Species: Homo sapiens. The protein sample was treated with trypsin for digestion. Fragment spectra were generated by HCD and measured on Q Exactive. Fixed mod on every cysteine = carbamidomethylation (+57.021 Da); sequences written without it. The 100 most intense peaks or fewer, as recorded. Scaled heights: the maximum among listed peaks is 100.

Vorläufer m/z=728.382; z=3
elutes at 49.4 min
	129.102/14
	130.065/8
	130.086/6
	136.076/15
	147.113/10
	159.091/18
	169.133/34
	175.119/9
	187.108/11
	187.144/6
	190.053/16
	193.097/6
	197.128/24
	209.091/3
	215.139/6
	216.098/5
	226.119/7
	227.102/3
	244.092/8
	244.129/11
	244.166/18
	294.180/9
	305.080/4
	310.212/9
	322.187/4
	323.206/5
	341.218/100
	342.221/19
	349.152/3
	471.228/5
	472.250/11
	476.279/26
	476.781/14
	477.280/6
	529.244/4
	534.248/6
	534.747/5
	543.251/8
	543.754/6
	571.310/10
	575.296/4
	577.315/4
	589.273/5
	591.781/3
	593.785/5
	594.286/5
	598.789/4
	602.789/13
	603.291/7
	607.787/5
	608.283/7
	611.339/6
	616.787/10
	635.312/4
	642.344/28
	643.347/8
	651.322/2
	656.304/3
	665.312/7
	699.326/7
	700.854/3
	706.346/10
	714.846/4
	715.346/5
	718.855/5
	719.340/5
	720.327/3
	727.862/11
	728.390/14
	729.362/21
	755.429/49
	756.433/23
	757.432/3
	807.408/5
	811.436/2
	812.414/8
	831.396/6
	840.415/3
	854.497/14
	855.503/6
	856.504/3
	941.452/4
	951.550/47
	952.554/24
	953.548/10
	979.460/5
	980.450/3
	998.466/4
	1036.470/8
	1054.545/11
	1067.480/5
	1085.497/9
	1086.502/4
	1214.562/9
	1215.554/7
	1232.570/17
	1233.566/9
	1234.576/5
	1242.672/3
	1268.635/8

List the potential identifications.
DKQW(kyn)HLEGSFPVLATEPPK
Chance of being right: 90%
Other possibilities: none found

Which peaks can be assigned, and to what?
129.102 y1-H2O, 130.086 y1-NH3, 147.113 y1, 159.091 imm(W), 169.133 int. PV-CO, 197.128 int. PV, 226.119 b2-H2O, 227.102 b2-NH3, 244.129 b2, 244.166 y2, 310.212 int. PVL, 323.206 y3-H2O, 341.218 y3, 342.221 y3 13C, 471.228 b7^2, 476.279 y9^2, 476.781 y9^2 13C, 477.280 y9^2 13C2, 534.248 b9-H2O^2, 534.747 b9-H2O^2 13C, 543.251 b9^2, 543.754 b9^2 13C, 571.310 y5, 607.787 b10-H2O^2, 608.283 b10-NH3^2, 611.339 int. PVLATE, 616.787 b10^2, 642.344 y6, 643.347 y6 13C, 656.304 b11-H2O^2, 665.312 b11^2, 699.326 b5, 714.846 b12^2, 715.346 b12^2 13C, 755.429 y7, 756.433 y7 13C, 757.432 y7 13C2, 811.436 y15^2, 812.414 b6, 854.497 y8, 855.503 y8 13C, 856.504 y8 13C2, 941.452 b7, 951.550 y9, 952.554 y9 13C, 980.450 b8-H2O, 998.466 b8, 1067.480 b9-H2O, 1085.497 b9, 1086.502 b9 13C, 1214.562 b10-H2O, 1215.554 b10-H2O 13C, 1232.570 b10, 1233.566 b10 13C, 1234.576 b10 13C2, 1242.672 y12

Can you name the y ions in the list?
y1, y2, y3, y5, y6, y7, y8, y9, y12 and y15.

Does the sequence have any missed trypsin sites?
Missed sites: 1, after K2.

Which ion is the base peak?
m/z 341.218 represents y3, namely the last 3 residues (PPK), charge 1+.